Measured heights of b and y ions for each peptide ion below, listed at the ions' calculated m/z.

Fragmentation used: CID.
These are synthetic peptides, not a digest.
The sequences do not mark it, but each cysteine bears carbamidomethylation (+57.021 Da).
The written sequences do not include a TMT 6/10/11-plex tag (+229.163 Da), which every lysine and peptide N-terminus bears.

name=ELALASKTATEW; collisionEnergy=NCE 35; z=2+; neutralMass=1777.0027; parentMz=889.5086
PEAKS
Mz 359.2128, RelativeIntensity 18.0, id b1; Mz 472.2969, RelativeIntensity 19.0, id b2; Mz 543.3340, RelativeIntensity 33.0, id b3; Mz 586.3762, RelativeIntensity 12.0, id b7^2; Mz 607.2722, RelativeIntensity 1.0, id y5
Mz 636.9000, RelativeIntensity 14.0, id b8^2; Mz 656.4180, RelativeIntensity 26.0, id b4; Mz 672.4186, RelativeIntensity 30.0, id b9^2; Mz 722.9424, RelativeIntensity 21.0, id b10^2; Mz 727.4551, RelativeIntensity 23.0, id b5
Mz 787.4637, RelativeIntensity 100.0, id b11^2; Mz 814.4872, RelativeIntensity 10.0, id b6; Mz 964.5301, RelativeIntensity 11.0, id y6; Mz 1051.5621, RelativeIntensity 26.0, id y7; Mz 1122.5992, RelativeIntensity 26.0, id y8
Mz 1171.7451, RelativeIntensity 4.0, id b7; Mz 1235.6833, RelativeIntensity 16.0, id y9; Mz 1272.7927, RelativeIntensity 2.0, id b8; Mz 1306.7205, RelativeIntensity 12.0, id y10; Mz 1343.8298, RelativeIntensity 2.0, id b9
Mz 1419.8044, RelativeIntensity 12.0, id y11

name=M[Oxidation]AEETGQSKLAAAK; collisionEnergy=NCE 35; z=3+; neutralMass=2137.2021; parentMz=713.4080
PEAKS
Mz 376.2757, RelativeIntensity 33.3, id y1; Mz 447.3128, RelativeIntensity 33.3, id y2; Mz 518.3500, RelativeIntensity 66.7, id y3; Mz 589.3871, RelativeIntensity 66.7, id y4; Mz 666.4242, RelativeIntensity 33.3, id y9^2
Mz 702.4711, RelativeIntensity 33.3, id y5; Mz 775.4185, RelativeIntensity 66.7, id b10^2; Mz 781.4693, RelativeIntensity 33.3, id y11^2; Mz 810.9370, RelativeIntensity 33.3, id b11^2; Mz 845.9906, RelativeIntensity 33.3, id y12^2
Mz 881.5092, RelativeIntensity 66.7, id y13^2; Mz 881.9741, RelativeIntensity 66.7, id b13^2; Mz 992.4556, RelativeIntensity 100.0, id b7

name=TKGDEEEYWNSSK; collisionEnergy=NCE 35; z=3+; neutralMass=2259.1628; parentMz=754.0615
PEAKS
Mz 331.2179, RelativeIntensity 3.3, id b1; Mz 344.7415, RelativeIntensity 3.3, id b2^2; Mz 373.2523, RelativeIntensity 2.2, id b3^2; Mz 376.2757, RelativeIntensity 17.4, id y1; Mz 425.7346, RelativeIntensity 1.1, id y5^2
Mz 430.7657, RelativeIntensity 100.0, id b4^2; Mz 463.3078, RelativeIntensity 32.6, id y2; Mz 495.2870, RelativeIntensity 29.3, id b5^2; Mz 507.2663, RelativeIntensity 1.1, id y6^2; Mz 550.3398, RelativeIntensity 56.5, id y3
Mz 559.8083, RelativeIntensity 22.8, id b6^2; Mz 624.3297, RelativeIntensity 69.6, id b7^2; Mz 664.3827, RelativeIntensity 84.8, id y4; Mz 688.4758, RelativeIntensity 2.2, id b2; Mz 705.8613, RelativeIntensity 84.8, id b8^2
Mz 745.4973, RelativeIntensity 3.3, id b3; Mz 786.8544, RelativeIntensity 1.1, id y11^2; Mz 798.9009, RelativeIntensity 62.0, id b9^2; Mz 850.4620, RelativeIntensity 47.8, id y5; Mz 855.9224, RelativeIntensity 79.3, id b10^2
Mz 860.5242, RelativeIntensity 8.7, id b4; Mz 899.4384, RelativeIntensity 29.3, id b11^2; Mz 942.9544, RelativeIntensity 7.6, id b12^2; Mz 965.4833, RelativeIntensity 2.2, id y12^2; Mz 989.5668, RelativeIntensity 3.3, id b5
Mz 1013.5254, RelativeIntensity 20.7, id y6; Mz 1118.6094, RelativeIntensity 5.4, id b6; Mz 1142.5680, RelativeIntensity 7.6, id y7; Mz 1247.6520, RelativeIntensity 8.7, id b7; Mz 1271.6106, RelativeIntensity 4.3, id y8
Mz 1400.6532, RelativeIntensity 15.2, id y9; Mz 1410.7153, RelativeIntensity 8.7, id b8

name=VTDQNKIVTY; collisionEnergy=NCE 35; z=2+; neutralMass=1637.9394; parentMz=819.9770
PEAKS
Mz 329.2386, RelativeIntensity 7.0, id b1; Mz 430.2863, RelativeIntensity 3.0, id b2; Mz 545.3132, RelativeIntensity 45.0, id b3; Mz 572.8400, RelativeIntensity 41.0, id b6^2; Mz 629.3820, RelativeIntensity 75.0, id b7^2
Mz 673.3718, RelativeIntensity 3.0, id b4; Mz 678.9162, RelativeIntensity 100.0, id b8^2; Mz 729.4401, RelativeIntensity 33.0, id b9^2; Mz 787.4147, RelativeIntensity 6.0, id b5; Mz 852.5392, RelativeIntensity 4.0, id y5
Mz 966.5822, RelativeIntensity 4.0, id y6; Mz 1094.6407, RelativeIntensity 31.0, id y7; Mz 1144.6726, RelativeIntensity 2.0, id b6; Mz 1209.6677, RelativeIntensity 4.0, id y8; Mz 1257.7567, RelativeIntensity 2.0, id b7
Mz 1310.7153, RelativeIntensity 13.0, id y9

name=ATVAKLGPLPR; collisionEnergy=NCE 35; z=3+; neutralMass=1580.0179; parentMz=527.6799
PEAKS
Mz 175.1190, RelativeIntensity 6.0, id y1; Mz 272.1717, RelativeIntensity 5.0, id y2; Mz 301.2073, RelativeIntensity 7.0, id b1; Mz 402.2550, RelativeIntensity 6.0, id b2; Mz 465.3128, RelativeIntensity 43.0, id b5^2
Mz 482.3085, RelativeIntensity 7.0, id y4; Mz 501.3234, RelativeIntensity 7.0, id b3; Mz 505.3396, RelativeIntensity 11.0, id y7^2; Mz 539.3300, RelativeIntensity 14.0, id y5; Mz 540.8582, RelativeIntensity 12.0, id y8^2
Mz 550.3656, RelativeIntensity 58.0, id b7^2; Mz 572.3605, RelativeIntensity 5.0, id b4; Mz 590.3924, RelativeIntensity 9.0, id y9^2; Mz 598.8920, RelativeIntensity 13.0, id b8^2; Mz 640.9162, RelativeIntensity 67.0, id y10^2
Mz 652.4141, RelativeIntensity 11.0, id y6; Mz 655.4340, RelativeIntensity 100.0, id b9^2; Mz 703.9604, RelativeIntensity 13.0, id b10^2; Mz 1009.6720, RelativeIntensity 2.0, id y7; Mz 1080.7091, RelativeIntensity 2.0, id y8

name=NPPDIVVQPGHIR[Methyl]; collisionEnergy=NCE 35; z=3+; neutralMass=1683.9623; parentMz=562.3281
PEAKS
Mz 189.1346, RelativeIntensity 3.0, id y1; Mz 220.1424, RelativeIntensity 1.0, id y3^2; Mz 248.6532, RelativeIntensity 2.0, id y4^2; Mz 297.1795, RelativeIntensity 11.0, id y5^2; Mz 302.2187, RelativeIntensity 2.0, id y2
Mz 344.2131, RelativeIntensity 3.0, id b1; Mz 361.2088, RelativeIntensity 2.0, id y6^2; Mz 410.7430, RelativeIntensity 9.0, id y7^2; Mz 439.2776, RelativeIntensity 3.0, id y3; Mz 460.2773, RelativeIntensity 4.0, id y8^2
Mz 496.2990, RelativeIntensity 8.0, id y4; Mz 516.8193, RelativeIntensity 10.0, id y9^2; Mz 538.3187, RelativeIntensity 5.0, id b3; Mz 593.3518, RelativeIntensity 100.0, id y5; Mz 622.8591, RelativeIntensity 1.0, id y11^2
Mz 653.3456, RelativeIntensity 18.0, id b4; Mz 671.3855, RelativeIntensity 5.0, id y12^2; Mz 692.3828, RelativeIntensity 6.0, id b11^2; Mz 721.4104, RelativeIntensity 30.0, id y6; Mz 748.9248, RelativeIntensity 4.0, id b12^2
Mz 766.4297, RelativeIntensity 49.0, id b5; Mz 820.4788, RelativeIntensity 16.0, id y7; Mz 865.4981, RelativeIntensity 46.0, id b6; Mz 919.5472, RelativeIntensity 1.0, id y8; Mz 964.5665, RelativeIntensity 9.0, id b7
Mz 1092.6251, RelativeIntensity 5.0, id b8